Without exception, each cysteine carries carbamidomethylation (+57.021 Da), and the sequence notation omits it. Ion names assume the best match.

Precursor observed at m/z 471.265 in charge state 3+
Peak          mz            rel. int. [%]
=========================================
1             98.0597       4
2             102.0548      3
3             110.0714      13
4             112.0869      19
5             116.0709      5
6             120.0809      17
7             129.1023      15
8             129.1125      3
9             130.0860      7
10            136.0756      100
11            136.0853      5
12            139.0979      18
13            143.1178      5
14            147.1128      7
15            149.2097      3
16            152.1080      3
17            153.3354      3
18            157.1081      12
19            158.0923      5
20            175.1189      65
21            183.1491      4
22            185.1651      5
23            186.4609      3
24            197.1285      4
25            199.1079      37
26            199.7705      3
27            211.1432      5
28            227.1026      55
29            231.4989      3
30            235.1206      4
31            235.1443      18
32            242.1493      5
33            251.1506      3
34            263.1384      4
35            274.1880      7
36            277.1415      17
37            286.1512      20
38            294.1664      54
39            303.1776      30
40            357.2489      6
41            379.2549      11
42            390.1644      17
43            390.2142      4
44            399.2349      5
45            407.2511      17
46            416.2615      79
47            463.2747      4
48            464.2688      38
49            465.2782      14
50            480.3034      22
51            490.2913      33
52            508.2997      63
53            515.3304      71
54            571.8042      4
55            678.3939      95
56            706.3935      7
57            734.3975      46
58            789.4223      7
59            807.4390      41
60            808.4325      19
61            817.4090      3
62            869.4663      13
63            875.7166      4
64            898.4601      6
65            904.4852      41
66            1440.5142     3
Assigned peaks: 102.05: immonium E; 110.07: immonium H; 112.09: immonium R-NH3; 129.11: a1+; 136.08: immonium Y; 157.11: y1-H2O+; 158.09: y1-NH3+; 175.12: y1+; 199.11: internal-TP; 227.10: internal-PE; 235.14: internal-YV-CO; 242.15: internal-IQ; 251.15: internal-HL; 263.14: internal-YV; 277.14: b2-NH3+; 286.15: y2-NH3+; 294.17: b2+; 303.18: y2+; 379.25: a3+; 390.16: internal-PEY; 399.23: y3-NH3+; 407.25: b3+; 416.26: y3+; 480.30: a4+; 490.29: b4-H2O+; 508.30: b4+; 515.33: y4+; 678.39: y5+; 706.39: prec++; 734.40: b6+; 789.42: y6-H2O+; 807.44: y6+; 904.49: y7+
Proposed peptides:
1) RHLTPEYVIQR (50%)
2) RHITPEYVIQR (50%)

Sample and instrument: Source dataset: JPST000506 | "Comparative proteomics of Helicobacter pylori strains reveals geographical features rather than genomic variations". Recorded for this sample: organism: Helicobacter pylori. The digestion used trypsin.